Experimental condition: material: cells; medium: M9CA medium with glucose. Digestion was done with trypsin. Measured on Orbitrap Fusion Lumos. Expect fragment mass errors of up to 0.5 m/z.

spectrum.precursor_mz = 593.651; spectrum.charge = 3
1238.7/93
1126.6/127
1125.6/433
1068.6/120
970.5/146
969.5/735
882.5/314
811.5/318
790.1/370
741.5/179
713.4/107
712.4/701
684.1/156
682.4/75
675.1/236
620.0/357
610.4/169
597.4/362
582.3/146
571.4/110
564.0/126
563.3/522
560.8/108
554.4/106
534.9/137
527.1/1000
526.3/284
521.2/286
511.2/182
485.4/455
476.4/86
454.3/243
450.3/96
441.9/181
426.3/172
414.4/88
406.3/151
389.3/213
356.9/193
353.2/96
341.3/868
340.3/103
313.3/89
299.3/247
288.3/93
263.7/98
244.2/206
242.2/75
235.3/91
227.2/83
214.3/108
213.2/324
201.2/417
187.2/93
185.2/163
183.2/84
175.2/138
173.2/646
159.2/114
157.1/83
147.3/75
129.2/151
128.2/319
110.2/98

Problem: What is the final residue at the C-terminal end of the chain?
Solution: R = arginine.

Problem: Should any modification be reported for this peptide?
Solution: No, none to report.

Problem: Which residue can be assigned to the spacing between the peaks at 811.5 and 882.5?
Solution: Subtraction gives 71.0, which matches the residue mass of alanine (A) (71.0).

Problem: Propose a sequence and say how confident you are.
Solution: VTPDQLGVSAVDAHTLR
ID confidence: confident, 99%
Also possible: none found

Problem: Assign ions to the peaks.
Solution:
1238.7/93 y12
1126.6/127 y11 13C
1125.6/433 y11
1068.6/120 y10
970.5/146 y9 13C
969.5/735 y9
882.5/314 y8
811.5/318 y7
790.1/370 y15²⁺
741.5/179 y14²⁺
713.4/107 y6 13C
712.4/701 y6
684.1/156 y13²⁺
682.4/75 n/a
675.1/236 n/a
620.0/357 y12²⁺
610.4/169 n/a
597.4/362 y5
582.3/146 n/a
571.4/110 n/a
564.0/126 n/a
563.3/522 y11²⁺
560.8/108 y16³⁺
554.4/106 y11-H2O²⁺
534.9/137 y10²⁺
527.1/1000 y15³⁺
526.3/284 y4
521.2/286 n/a
511.2/182 n/a
485.4/455 y9²⁺
476.4/86 n/a
454.3/243 n/a
450.3/96 n/a
441.9/181 y8²⁺
426.3/172 n/a
414.4/88 n/a
406.3/151 n/a
389.3/213 y3
356.9/193 y6²⁺ or y10³⁺
353.2/96 n/a
341.3/868 n/a
340.3/103 n/a
313.3/89 n/a
299.3/247 y5²⁺
288.3/93 y2
263.7/98 y4²⁺
244.2/206 n/a
242.2/75 n/a
235.3/91 n/a
227.2/83 n/a
214.3/108 n/a
213.2/324 n/a
201.2/417 b2
187.2/93 n/a
185.2/163 n/a
183.2/84 b2-H2O
175.2/138 y1
173.2/646 a2
159.2/114 n/a
157.1/83 y1-H2O
147.3/75 n/a
129.2/151 n/a
128.2/319 n/a
110.2/98 imm H

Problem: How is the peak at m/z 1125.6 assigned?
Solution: At m/z 1125.6 the ion is y11, which denotes the last 11 residues (GVSAVDAHTLR), charge 1+.